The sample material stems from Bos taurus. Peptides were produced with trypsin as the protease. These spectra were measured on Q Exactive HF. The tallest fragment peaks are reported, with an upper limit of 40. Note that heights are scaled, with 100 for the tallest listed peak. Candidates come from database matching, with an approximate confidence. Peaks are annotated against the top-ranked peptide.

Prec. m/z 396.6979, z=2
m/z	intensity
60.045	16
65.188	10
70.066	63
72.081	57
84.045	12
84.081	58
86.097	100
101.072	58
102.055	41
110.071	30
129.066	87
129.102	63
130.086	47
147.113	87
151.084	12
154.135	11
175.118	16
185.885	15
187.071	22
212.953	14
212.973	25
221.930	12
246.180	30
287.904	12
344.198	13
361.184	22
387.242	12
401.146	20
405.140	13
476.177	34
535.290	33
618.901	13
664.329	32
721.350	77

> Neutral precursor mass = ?
The value is 791.381 Da, the product of (m/z − 1.00728) and 2.

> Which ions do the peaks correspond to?
147.113 = y_1 | 129.066 = b_2 | 721.350 = y_6 | 129.102 = y_1-H2O | 101.072 = a_2 | 84.081 = imm(K-NH3) | 72.081 = imm(V) | 130.086 = y_1-NH3 | 102.055 = imm(E) | 476.177 = b_4 | 535.290 = y_4 | 664.329 = y_5 | 246.180 = y_2 | 187.071 = internal GE | 405.140 = internal GEW[Dioxidation] | 84.045 = imm(E-H2O)

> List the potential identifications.
AGEW[Dioxidation]AVK (90%)

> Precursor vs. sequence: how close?
Error -0.2 ppm vs. calculated m/z 396.6980.

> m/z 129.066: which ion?
m/z 129.066 represents b_2, namely the first 2 residues (AG), charge 1+.

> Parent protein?
Isoaspartyl peptidase/L-asparaginase (ASRGL1, Q32LE5), residues 271 to 277.